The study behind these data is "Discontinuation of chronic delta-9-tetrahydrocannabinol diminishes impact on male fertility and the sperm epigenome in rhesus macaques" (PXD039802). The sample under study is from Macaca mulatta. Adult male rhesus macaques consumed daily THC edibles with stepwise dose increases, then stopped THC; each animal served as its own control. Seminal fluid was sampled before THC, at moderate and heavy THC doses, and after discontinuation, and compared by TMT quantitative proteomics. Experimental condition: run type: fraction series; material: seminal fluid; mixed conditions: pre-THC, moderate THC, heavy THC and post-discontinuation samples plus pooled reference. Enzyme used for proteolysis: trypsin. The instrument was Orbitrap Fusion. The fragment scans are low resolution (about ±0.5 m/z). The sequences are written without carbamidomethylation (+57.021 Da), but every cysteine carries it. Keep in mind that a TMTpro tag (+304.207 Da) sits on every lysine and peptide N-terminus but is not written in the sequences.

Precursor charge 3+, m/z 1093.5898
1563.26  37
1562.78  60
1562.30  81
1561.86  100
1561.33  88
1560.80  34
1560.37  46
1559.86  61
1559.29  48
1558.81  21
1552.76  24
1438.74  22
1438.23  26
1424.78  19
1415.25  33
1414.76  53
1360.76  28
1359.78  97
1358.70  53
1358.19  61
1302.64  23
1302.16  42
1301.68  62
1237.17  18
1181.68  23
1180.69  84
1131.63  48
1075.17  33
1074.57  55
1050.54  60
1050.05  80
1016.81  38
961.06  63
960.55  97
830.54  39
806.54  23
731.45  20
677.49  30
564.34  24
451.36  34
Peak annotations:
451.36  y1
564.34  y2
677.49  y3
731.45  b4
806.54  y4
830.54  b5
960.55  y13++
1050.05  b15++
1074.57  y15++
1131.63  b7
1180.69  y7
1181.68  y7 13C
1237.17  b18++
1301.68  b19++
1358.19  b20++
1359.78  b9
1360.76  b9 13C
1414.76  b21++
1424.78  y9
1438.23  y21++
Possible identities:
1. VNNVVWDLDRPLEEDCTLELLK | firm
Formula: C133[13C]14H238N32[15N]4O45S | Monoisotopic mass: 3277.7514 Da | Mass error: -1.2 ppm | Share of listed intensity explained: 49% | Backbone bonds with an ion: 11 of 21 | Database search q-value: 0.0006 | Order taken from the database: N2-V4, W6-D7, L8-D9, R10-E13, E14-D15, C16-L18